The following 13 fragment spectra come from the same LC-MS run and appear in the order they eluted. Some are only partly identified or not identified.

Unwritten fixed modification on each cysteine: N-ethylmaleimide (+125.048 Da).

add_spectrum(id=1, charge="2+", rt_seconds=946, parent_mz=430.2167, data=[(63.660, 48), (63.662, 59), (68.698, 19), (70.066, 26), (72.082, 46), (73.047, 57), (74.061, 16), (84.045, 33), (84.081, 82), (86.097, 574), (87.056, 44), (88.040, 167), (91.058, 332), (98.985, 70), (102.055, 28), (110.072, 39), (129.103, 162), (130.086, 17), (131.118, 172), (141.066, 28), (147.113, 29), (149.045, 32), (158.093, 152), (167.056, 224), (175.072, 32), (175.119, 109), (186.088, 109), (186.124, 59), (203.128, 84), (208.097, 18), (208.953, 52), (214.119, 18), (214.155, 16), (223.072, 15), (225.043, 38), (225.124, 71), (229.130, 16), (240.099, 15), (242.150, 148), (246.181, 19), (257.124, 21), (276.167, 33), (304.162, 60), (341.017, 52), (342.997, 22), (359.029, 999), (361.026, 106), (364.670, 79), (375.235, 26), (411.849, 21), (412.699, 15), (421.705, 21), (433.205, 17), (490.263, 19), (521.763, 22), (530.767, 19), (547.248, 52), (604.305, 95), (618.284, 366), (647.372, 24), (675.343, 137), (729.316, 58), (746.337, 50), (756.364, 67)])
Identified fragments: [(86.097, "L/I immonium"), (618.284, "y5"), (158.093, "y1-NH3"), (242.150, "b2"), (175.119, "y1"), (364.670, "y6-H2O(2+)"), (225.124, "b2-NH3"), (304.162, "y2"), (729.316, "y6-NH3"), (547.248, "y4"), (746.337, "y6"), (87.056, "N immonium"), (84.045, "E-H2O immonium"), (102.055, "E immonium"), (421.705, "prec-NH3(2+)"), (433.205, "y3"), (214.155, "a2")]
Suggested sequence: LQANEER (confidence 95%)
Modifications: none
Chemical formula: C34H58N12O14
Calculated mass: 858.4195 Da
Error: -0.8 ppm
Intensity explained: 33%
Bond coverage: 6 of 6
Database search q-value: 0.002
Measured neutral mass: 858.419 Da

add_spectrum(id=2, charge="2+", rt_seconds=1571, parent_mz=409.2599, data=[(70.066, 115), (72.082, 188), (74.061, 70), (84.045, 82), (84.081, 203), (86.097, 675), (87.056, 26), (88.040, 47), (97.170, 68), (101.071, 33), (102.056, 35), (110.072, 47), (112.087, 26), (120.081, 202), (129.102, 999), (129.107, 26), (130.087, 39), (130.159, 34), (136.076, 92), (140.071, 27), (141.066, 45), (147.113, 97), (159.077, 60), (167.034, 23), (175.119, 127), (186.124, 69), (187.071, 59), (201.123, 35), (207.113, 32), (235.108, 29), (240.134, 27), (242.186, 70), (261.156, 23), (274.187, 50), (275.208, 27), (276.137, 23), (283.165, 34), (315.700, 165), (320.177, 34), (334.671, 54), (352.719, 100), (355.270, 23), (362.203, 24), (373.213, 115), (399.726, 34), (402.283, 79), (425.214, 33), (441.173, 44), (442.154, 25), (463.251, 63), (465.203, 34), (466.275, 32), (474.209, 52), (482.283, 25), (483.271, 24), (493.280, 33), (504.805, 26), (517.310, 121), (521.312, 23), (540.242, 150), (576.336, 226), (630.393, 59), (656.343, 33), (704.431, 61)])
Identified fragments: [(129.102, "y1-H2O"), (86.097, "L/I immonium"), (576.336, "y5"), (84.081, "K-NH3 immonium"), (352.719, "y6(2+)"), (147.113, "y1"), (242.186, "b2"), (74.061, "T immonium"), (463.251, "y4"), (704.431, "y6"), (130.087, "y1-NH3"), (87.056, "N immonium"), (362.203, "y3"), (261.156, "y2"), (355.270, "b3")]
Suggested sequence: IKLTTNK (confidence 95%)
Modifications: none
Chemical formula: C36H68N10O11
Calculated mass: 816.5069 Da
Error: -2.0 ppm
Intensity explained: 49%
Bond coverage: 6 of 6
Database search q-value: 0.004
Measured neutral mass: 816.505 Da

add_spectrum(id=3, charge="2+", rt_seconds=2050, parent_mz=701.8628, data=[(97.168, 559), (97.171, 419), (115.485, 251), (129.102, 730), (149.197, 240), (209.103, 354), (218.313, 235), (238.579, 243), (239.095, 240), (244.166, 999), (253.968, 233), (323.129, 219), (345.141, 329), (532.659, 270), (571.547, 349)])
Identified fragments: no assignments
Suggested sequence: none found
Measured neutral mass: 1401.711 Da

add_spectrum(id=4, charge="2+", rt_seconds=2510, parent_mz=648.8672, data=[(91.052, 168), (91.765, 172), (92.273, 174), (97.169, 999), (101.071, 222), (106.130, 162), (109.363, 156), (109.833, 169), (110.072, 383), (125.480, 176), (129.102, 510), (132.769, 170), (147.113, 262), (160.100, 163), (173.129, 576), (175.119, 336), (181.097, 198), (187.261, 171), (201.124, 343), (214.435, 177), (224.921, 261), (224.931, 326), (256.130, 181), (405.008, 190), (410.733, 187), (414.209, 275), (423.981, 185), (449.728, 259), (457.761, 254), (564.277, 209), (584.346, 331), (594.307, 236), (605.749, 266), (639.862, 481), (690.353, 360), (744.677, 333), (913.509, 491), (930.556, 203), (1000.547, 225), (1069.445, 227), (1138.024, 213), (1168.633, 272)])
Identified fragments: [(913.509, "y9"), (639.862, "prec-H2O(2+)"), (175.119, "y1"), (1168.633, "y12"), (1000.547, "y10")]
Suggested sequence: KPASPVAATTPTR (confidence 85%)
Modifications: none
Chemical formula: C56H97N17O18
Calculated mass: 1295.7197 Da
Error: +0.1 ppm
Intensity explained: 15%
Bond coverage: 4 of 12
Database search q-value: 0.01
Measured neutral mass: 1295.720 Da

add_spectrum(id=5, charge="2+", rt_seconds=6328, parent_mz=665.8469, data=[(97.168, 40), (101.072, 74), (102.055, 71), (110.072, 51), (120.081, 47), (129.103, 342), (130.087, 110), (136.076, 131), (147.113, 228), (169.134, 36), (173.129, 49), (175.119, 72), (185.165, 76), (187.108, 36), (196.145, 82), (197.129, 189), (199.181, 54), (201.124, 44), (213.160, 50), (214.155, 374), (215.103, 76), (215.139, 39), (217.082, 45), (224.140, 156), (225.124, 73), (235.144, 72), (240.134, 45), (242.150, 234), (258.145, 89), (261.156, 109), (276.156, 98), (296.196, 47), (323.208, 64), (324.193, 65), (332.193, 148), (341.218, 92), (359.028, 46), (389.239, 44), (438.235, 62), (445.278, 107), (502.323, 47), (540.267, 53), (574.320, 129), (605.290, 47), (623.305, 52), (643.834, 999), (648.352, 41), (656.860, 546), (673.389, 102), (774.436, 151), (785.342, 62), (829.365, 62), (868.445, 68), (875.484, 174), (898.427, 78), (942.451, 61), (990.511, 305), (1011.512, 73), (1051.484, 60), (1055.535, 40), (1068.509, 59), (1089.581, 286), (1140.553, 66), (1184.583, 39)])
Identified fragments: [(129.103, "y1-H2O"), (147.113, "y1"), (130.087, "y1-NH3"), (276.156, "y2"), (258.145, "y2-H2O"), (102.055, "E immonium"), (1055.535, "b11"), (1184.583, "b12")]
Suggested sequence: KDAVAAEEVAAEK (confidence 30%)
Measured neutral mass: 1329.679 Da

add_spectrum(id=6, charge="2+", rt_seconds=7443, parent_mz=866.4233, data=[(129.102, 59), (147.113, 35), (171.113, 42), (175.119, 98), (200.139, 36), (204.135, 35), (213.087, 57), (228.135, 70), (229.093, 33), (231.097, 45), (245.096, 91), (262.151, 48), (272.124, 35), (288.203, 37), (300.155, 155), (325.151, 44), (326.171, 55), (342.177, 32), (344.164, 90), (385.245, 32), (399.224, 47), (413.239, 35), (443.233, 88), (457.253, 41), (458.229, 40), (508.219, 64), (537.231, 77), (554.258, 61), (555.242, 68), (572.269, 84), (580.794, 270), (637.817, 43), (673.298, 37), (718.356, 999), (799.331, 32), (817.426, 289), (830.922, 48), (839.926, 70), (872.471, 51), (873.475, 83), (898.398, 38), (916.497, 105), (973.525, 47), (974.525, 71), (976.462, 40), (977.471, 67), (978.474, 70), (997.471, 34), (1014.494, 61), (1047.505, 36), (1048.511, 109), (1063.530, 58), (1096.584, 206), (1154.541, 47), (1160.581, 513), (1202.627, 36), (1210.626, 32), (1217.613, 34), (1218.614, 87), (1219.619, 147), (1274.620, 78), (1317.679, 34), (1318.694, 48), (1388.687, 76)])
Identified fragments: no assignments
Suggested sequence: not identified
Measured neutral mass: 1730.832 Da

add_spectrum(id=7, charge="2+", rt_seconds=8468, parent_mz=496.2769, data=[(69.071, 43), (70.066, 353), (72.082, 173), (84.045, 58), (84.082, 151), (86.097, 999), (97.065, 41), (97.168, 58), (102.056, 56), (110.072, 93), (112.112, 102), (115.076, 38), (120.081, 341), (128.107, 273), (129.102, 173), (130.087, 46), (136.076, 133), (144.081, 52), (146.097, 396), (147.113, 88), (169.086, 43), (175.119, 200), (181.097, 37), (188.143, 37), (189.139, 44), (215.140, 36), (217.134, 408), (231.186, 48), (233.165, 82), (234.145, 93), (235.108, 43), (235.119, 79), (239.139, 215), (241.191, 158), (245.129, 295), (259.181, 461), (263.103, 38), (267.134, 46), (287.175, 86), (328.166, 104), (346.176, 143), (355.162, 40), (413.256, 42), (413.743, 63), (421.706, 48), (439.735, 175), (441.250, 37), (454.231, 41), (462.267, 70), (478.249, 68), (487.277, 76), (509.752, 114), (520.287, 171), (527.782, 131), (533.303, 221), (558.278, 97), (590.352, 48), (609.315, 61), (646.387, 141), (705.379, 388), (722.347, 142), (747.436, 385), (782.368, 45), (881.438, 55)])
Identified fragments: no assignments
Suggested sequence: no reliable match
Measured neutral mass: 990.539 Da

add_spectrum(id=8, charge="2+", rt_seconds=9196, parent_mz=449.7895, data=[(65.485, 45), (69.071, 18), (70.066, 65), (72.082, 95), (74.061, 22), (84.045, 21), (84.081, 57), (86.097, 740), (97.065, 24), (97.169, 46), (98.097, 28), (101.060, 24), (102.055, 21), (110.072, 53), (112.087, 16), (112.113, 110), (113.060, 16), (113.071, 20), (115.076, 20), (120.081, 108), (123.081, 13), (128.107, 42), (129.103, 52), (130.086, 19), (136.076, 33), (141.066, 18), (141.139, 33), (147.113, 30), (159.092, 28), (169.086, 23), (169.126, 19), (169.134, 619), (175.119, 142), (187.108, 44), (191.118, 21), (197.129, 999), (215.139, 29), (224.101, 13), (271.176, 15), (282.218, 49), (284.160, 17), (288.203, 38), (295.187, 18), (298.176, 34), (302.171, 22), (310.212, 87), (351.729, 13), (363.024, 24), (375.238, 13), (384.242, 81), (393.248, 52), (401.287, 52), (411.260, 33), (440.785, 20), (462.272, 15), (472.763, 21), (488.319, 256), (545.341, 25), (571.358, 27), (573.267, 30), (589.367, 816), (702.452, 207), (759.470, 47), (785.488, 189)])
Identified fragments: no assignments
Suggested sequence: unassigned
Measured neutral mass: 897.564 Da

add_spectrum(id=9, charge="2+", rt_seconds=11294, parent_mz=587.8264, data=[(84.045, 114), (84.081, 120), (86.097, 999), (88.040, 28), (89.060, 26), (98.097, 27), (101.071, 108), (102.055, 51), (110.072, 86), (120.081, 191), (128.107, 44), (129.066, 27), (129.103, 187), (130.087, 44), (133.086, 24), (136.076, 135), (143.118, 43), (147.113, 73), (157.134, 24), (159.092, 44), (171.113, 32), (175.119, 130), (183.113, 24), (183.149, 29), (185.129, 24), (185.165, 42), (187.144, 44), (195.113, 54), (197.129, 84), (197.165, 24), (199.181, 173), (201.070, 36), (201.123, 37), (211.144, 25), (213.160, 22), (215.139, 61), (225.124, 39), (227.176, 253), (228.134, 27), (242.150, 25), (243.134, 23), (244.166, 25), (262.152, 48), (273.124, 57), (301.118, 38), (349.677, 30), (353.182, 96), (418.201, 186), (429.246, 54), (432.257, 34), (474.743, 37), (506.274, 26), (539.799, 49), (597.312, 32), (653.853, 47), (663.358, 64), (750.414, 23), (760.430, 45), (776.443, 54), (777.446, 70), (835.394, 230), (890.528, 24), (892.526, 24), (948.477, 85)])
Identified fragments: no assignments
Suggested sequence: unassigned
Measured neutral mass: 1173.638 Da

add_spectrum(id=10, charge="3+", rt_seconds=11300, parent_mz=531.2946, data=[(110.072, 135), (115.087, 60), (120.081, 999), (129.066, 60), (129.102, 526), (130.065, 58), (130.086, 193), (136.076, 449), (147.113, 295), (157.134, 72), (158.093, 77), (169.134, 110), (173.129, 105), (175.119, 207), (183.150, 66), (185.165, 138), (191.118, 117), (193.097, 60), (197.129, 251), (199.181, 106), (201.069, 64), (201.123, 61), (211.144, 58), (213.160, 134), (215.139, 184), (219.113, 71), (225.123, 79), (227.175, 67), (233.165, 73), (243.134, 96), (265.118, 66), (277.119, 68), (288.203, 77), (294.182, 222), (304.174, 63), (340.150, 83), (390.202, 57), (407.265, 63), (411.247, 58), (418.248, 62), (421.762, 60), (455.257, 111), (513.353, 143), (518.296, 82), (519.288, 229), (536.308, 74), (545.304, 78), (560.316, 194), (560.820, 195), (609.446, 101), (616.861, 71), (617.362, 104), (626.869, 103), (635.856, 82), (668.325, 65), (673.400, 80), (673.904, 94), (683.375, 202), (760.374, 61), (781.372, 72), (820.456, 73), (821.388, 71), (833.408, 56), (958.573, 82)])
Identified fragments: no assignments
Suggested sequence: unknown
Measured neutral mass: 1590.862 Da

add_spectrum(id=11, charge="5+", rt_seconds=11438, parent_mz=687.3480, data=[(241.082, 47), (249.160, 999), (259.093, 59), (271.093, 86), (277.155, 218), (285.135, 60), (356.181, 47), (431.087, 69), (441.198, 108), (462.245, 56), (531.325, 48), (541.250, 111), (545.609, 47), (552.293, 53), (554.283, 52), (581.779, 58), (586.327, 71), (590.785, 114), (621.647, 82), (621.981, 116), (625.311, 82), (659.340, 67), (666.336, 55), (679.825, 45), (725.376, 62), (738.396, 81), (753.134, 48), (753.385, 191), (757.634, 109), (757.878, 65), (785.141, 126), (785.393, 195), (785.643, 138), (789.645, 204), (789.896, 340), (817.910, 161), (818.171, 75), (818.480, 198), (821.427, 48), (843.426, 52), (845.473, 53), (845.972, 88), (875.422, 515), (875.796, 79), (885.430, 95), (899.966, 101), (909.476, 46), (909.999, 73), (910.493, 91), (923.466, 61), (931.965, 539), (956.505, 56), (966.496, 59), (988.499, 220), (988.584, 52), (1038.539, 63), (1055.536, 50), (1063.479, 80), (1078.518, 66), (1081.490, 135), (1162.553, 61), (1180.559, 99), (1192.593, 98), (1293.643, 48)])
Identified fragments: no assignments
Suggested sequence: none found
Measured neutral mass: 3431.704 Da

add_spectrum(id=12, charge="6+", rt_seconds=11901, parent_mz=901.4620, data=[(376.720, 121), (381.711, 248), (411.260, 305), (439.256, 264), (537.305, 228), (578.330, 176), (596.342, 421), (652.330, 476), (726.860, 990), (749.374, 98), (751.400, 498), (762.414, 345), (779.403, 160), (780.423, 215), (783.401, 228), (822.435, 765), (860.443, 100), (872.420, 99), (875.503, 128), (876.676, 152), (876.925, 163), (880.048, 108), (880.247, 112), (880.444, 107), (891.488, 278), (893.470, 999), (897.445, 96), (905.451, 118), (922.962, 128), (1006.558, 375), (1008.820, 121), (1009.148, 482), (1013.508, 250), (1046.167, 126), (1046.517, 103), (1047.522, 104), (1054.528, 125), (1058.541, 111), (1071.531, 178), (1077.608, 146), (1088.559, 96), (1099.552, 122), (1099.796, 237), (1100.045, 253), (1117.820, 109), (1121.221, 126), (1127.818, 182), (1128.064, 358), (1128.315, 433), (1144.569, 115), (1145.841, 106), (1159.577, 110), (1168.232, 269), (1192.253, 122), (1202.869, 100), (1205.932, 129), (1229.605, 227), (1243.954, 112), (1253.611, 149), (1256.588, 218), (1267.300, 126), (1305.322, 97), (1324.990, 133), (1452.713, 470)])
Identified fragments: no assignments
Suggested sequence: unidentified
Measured neutral mass: 5402.728 Da

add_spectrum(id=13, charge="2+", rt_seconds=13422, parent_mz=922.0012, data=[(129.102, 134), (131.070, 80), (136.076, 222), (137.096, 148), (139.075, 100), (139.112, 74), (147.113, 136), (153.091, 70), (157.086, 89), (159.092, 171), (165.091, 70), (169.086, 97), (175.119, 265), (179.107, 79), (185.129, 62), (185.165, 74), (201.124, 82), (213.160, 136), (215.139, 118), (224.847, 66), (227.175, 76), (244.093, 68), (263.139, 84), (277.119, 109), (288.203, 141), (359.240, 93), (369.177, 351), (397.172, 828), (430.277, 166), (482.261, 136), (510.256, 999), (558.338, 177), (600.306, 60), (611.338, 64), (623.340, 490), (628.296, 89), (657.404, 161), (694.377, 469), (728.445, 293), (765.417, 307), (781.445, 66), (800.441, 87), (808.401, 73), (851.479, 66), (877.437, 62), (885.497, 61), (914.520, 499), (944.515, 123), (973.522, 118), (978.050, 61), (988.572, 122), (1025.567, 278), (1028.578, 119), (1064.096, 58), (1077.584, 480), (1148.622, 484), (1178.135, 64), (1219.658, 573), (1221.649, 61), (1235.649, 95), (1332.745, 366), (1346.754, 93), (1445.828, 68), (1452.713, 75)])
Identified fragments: no assignments
Suggested sequence: no confident match
Measured neutral mass: 1841.988 Da

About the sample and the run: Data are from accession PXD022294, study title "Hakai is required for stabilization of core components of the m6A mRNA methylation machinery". The sample was prepared from Drosophila melanogaster. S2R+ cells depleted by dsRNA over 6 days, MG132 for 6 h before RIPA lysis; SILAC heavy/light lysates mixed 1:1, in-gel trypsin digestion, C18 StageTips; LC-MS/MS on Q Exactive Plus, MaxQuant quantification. Recorded for this sample: strain: S2R+; material: cells; genotype: control knockdown (lacZ dsRNA). The enzyme used for digestion was trypsin. The instrument in this experiment was Q Exactive Plus; ions were fragmented by HCD.